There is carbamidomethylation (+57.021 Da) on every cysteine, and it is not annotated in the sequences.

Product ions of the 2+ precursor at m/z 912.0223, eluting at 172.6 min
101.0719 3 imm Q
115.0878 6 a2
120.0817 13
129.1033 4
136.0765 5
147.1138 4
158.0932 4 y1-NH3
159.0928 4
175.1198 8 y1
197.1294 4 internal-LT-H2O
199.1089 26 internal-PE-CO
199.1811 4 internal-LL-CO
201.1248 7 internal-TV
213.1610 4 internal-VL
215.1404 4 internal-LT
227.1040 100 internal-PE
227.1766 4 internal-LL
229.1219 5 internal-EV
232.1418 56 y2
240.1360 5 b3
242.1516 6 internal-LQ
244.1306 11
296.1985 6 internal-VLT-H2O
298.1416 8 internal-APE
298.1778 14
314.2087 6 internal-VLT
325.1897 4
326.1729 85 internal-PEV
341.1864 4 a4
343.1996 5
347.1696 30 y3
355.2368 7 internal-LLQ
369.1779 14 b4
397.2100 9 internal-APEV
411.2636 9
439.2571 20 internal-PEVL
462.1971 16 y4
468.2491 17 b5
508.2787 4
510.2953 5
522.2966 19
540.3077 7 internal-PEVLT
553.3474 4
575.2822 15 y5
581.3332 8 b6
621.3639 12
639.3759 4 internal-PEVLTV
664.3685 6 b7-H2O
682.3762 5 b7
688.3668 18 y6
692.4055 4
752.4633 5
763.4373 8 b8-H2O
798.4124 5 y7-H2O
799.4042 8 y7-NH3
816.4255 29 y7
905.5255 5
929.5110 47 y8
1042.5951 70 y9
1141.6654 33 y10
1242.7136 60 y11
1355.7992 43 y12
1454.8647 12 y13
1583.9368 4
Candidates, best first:
  AAPEVLTVLLQILDDGR (prob. 99%)
Modified residues: none; Calculated monoisotopic mass: 1822.0200 Da; Precursor error: +5.5 ppm; Protein match: Chaperone ATPase (HSP104, A0A1D8PTP9); Protein positions: 688-704; Taxon: Candida albicans; Order not fixed by the main ion series: A1-P3

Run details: Material from Candida albicans was analysed. The sample: material: isolated mitochondria; extract: FASP trypsin digest. Digestion was done with trypsin. Acquisition: HCD on LTQ Orbitrap Elite.